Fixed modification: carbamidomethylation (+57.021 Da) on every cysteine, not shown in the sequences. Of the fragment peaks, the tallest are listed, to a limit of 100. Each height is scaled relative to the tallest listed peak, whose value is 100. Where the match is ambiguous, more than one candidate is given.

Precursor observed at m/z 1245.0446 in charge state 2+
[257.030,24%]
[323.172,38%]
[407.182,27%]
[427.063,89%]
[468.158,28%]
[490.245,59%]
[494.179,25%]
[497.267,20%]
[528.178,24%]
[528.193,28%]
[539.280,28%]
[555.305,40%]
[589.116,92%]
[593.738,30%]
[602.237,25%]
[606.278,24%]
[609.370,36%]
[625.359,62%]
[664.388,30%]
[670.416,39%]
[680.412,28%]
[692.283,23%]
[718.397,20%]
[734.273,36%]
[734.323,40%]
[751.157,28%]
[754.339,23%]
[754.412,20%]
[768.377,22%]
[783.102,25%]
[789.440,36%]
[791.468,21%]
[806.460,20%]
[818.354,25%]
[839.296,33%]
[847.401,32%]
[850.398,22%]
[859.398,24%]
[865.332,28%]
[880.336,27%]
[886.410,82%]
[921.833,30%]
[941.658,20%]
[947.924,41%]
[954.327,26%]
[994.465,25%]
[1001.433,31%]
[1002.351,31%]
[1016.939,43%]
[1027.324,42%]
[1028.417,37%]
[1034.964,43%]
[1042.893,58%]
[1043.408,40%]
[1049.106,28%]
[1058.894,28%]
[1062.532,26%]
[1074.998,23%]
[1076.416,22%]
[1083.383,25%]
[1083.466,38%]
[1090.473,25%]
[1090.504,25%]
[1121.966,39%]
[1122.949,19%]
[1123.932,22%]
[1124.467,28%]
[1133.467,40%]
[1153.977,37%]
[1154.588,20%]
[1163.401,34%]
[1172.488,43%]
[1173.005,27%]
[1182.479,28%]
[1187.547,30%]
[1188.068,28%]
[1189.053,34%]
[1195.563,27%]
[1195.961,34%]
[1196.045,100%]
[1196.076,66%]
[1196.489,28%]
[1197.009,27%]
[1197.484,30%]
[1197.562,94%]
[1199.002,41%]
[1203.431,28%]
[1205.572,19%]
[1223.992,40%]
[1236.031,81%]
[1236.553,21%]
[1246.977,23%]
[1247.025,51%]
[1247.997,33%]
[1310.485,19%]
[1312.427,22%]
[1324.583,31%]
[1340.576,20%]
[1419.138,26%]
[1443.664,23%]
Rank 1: KPDGVKESTES[+79.9663]SNTTIEDEDVK via the M+1 peak
Match confidence: 0.20
Next best: KPDGVKES[+79.9663]TESSNTTIEDEDVK via the M+1 peak (confidence 0.20); KPDGVKEST[+79.9663]ESSNTTIEDEDVK via the M+1 peak (confidence 0.10); KPDGVKESTESS[+79.9663]NTTIEDEDVK via the M+1 peak (confidence 0.05)
The site of the modification is ambiguous.
Ion assignments for the leading candidate: b3-H2O (323.172); y4 (490.245); b5 (497.267); b6 (625.359); y6 (734.323); b7 (754.412); y7 (847.401); b20(2+) (1121.966); precursor-H3PO4(2+) (1195.563); precursor-NH3(2+) (1236.031)

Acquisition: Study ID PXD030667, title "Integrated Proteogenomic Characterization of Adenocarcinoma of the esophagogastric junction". organism=Homo sapiens. Digest: trypsin. Mass spectrometer used: autoflex.